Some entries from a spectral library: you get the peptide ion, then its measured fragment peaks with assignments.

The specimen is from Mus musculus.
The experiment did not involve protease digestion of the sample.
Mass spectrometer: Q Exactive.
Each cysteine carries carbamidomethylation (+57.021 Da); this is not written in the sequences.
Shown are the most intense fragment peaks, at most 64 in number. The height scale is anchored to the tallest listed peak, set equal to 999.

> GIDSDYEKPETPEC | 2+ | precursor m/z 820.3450
101.069 80
126.055 131
129.102 136
133.043 69 immonium C(cam)
136.075 131 immonium Y
138.055 93
143.118 484 a2
162.021 77
171.112 252 b2
178.053 105
179.048 499 y1
187.108 103
199.107 194 int(TP)
203.066 70 int(DS)
204.086 114
216.097 104
217.118 102
226.118 116
227.102 436 int(PE)
286.140 151 b3
290.080 163 y2-H2O
308.090 69 y2
311.145 69
318.093 79 int(DSD)
328.149 131 int(PET)
333.121 220
369.139 131
386.166 71
387.134 89 y3-H2O
405.143 999 y3
407.194 97
456.248 101 int(KPET)
464.254 96
482.224 83
488.192 78
506.186 111 y4
585.278 81
621.323 267
711.840 219
713.318 87
714.275 68 y6-H2O
732.285 209 y6
748.348 95
753.316 188
780.296 66 b7
802.390 103
804.389 68
811.384 77
842.360 72
852.379 98
860.376 238 y7
962.432 68
989.423 110 y8
1033.466 68
1051.476 199
1122.515 331
1134.484 76 b10
1152.486 162 y9
1173.476 93
1217.532 80 b11-H2O
1235.552 237
1359.531 91
1620.757 172
1809.913 123
Conf.: secure

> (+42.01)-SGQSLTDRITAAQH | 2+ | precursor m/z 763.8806
101.070 62 immonium Q
102.055 37 a1
110.071 299 immonium H
120.081 36
129.066 32
129.102 141
136.076 106
147.076 44
156.077 480 y1
169.097 36
187.107 60
199.107 44
201.087 34
203.102 52
207.113 77
212.102 31
226.118 37
227.102 205
230.113 37
235.106 132
249.098 41
258.108 36
267.108 78 y2-NH3
284.134 29 y2
340.187 129
355.169 52 y3
359.156 38
371.168 63
384.150 49 b4-H2O
402.161 37 b4
426.207 29 y4
445.229 244
465.235 45
476.225 87
531.241 37
539.751 49
546.269 48
591.264 190
641.325 62
706.303 155
746.366 72
860.897 36
861.385 58
887.424 42 b8
943.414 28
1012.517 64 y9
1055.505 60
1084.467 66
1101.562 44 b10
1106.493 35
1126.588 30
1154.576 30 b11-H2O
1172.586 79 b11
1181.518 186
1212.642 48 y11
1213.630 38
1215.629 70 a12
1243.623 172 b12
1343.692 121 a13
1371.683 342 b13
1373.679 51
1397.699 31 y13
1509.742 175
1526.753 999 precursor
Conf.: secure